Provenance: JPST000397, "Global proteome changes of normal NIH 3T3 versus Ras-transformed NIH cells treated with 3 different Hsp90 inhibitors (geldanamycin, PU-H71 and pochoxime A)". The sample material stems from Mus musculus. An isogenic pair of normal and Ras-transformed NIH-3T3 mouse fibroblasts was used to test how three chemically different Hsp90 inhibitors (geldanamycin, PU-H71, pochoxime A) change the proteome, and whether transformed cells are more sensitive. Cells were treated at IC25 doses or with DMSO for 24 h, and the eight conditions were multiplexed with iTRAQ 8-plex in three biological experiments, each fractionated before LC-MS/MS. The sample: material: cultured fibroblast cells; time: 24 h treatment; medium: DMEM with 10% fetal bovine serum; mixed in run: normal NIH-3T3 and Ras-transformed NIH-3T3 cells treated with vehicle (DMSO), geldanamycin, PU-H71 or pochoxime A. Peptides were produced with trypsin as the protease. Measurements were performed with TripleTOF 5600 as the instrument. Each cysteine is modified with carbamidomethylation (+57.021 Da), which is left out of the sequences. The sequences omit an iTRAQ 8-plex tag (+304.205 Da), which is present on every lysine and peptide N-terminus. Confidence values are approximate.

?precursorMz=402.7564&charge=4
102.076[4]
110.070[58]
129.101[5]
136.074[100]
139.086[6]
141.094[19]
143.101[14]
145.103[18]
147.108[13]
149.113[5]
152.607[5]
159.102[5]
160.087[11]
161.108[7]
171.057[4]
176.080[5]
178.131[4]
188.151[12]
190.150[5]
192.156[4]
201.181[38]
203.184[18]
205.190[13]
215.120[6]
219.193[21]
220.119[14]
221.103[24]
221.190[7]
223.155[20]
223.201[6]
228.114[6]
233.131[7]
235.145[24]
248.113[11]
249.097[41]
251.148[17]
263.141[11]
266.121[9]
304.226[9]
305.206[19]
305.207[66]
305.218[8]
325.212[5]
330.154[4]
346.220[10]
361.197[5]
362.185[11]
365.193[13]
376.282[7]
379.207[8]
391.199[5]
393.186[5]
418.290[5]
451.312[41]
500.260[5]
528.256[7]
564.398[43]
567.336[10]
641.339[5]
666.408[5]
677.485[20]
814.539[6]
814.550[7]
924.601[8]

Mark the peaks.
451.31  y1 +K
564.40  y2 +L
677.49  y3 +L
814.55  y4 +H
567.34  b2 +VY
666.41  b3 +V
376.28  a1
365.19  int. VQH
379.21  int. QHL
528.26  int. YVQH
110.07  imm. H
136.07  imm. Y

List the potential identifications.
VYVQHLLK - secure

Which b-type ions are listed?
b2 and b3.

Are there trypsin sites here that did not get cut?
None present.

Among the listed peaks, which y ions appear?
y1, y2, y3 and y4.